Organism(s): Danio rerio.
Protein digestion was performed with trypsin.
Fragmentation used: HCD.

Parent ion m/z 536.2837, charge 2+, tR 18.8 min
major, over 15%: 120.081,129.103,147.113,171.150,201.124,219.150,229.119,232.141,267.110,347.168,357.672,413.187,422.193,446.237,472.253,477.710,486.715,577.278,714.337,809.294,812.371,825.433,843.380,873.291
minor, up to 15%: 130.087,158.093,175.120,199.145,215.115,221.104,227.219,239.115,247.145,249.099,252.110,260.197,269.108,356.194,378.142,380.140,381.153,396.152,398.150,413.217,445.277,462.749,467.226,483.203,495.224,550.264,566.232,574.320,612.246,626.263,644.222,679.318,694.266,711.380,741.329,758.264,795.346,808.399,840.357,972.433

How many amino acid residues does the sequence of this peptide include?
It has 9 residues.

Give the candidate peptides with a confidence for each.
FVNHENALK, probability 99%

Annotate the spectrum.
imm. F 120.081; y1-H2O 129.103; y1-NH3 130.087; y1 147.113; a2 219.150; b2 247.145; y2 260.197; y6++ 356.194; y7++ 413.217; y4 445.277; y8++ 462.749; y5 574.320; y6 711.380; b6 741.329; b7-NH3 795.346; y7-NH3 808.399; b7 812.371
Probable co-eluting peptide: VEEHMVDGR (2+, m/z 536.25): y1 175.120; b2 229.119; y2 232.141; y3 347.168; y4 446.237; b4 495.224; y5 577.278; b5 626.263; y6 714.337; b7 840.357; y7 843.380